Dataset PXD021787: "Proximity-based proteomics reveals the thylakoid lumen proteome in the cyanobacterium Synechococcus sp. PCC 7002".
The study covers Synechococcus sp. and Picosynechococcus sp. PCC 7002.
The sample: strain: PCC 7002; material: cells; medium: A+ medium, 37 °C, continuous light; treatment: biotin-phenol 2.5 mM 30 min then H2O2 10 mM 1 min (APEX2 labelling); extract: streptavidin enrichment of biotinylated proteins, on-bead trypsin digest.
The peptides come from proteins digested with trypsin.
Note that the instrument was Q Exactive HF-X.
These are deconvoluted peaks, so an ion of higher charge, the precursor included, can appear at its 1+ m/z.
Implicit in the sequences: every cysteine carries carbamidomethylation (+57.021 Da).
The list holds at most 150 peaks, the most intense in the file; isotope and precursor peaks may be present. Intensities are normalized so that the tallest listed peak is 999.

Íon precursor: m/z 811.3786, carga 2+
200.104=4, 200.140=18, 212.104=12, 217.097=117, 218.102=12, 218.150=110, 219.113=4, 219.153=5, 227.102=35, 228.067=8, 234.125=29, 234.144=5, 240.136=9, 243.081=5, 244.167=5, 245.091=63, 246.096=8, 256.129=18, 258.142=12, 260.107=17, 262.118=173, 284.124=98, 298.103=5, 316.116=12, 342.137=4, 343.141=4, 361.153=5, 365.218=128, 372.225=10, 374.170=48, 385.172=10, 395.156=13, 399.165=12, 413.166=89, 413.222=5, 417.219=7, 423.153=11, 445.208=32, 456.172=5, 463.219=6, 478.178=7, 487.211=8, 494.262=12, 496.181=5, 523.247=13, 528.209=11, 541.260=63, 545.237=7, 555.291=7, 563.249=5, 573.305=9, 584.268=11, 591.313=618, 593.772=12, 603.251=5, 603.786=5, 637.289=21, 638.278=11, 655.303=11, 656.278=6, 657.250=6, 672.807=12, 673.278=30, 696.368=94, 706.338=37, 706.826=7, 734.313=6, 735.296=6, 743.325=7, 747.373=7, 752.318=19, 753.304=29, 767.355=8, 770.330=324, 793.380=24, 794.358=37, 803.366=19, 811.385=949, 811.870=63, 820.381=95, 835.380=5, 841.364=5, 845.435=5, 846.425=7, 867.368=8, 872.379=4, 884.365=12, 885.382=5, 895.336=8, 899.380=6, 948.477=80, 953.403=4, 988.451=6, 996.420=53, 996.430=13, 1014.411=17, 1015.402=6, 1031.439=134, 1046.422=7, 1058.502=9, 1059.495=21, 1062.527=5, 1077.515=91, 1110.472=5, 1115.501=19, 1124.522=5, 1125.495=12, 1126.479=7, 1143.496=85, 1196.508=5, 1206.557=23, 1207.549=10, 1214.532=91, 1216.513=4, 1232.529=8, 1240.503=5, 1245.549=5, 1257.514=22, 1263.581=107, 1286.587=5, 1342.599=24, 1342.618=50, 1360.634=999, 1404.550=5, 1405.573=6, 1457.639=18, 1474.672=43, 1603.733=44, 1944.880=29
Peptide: FNPGEEKNDPEFAK
Assignment confidence: 0.99
PTMs: none
Intensity explained: 57%
Backbone bonds with an ion: 12 of 13
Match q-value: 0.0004
Source protein: Phosphoglycerate kinase (pgk, B1XNQ1)
Residues: 123-136
Residues whose order the peaks leave open: A13-K14
Peak labels: 1360.634 [y12], 591.313 [y5], 262.118 [b2], 1031.439 [b9], 365.218 [y3], 218.150 [y2], 1263.581 [y11], 284.124 [internal PGE], 820.381 [y7], 1077.515 [y9], 413.166 [internal PGEE], 948.477 [y8], 245.091 [b2-NH3], 541.260 [internal PGEEK], 1342.618 [y12-H2O], 374.170 [internal PEF], 1474.672 [y13], 706.338 [y6], 227.102 [internal PE], 445.208 [internal PEFA], 234.125 [a2], 1206.557 [y10], 1059.495 [y9-H2O], 1457.639 [b13-H2O], 200.140 [y2-H2O], 1014.411 [b9-NH3], 212.104 [internal NP], 399.165 [b4-NH3], 494.262 [y4], 316.116 [internal GEE], 258.142 [internal EK], 655.303 [internal PGEEKN], 528.209 [b5-NH3], 573.305 [y5-H2O], 240.136 [internal EK-H2O], 487.211 [internal EKND], 246.096 [b2-NH3 M+1], 545.237 [b5], 657.250 [b6-NH3], 899.380 [b8-NH3], 603.786 [y10++], 1240.503 [b11-NH3], 298.103 [internal GEE-H2O], 219.153 [y2 M+1], 456.172 [internal NDPE], 1110.472 [b10-H2O], 219.113 [internal FA]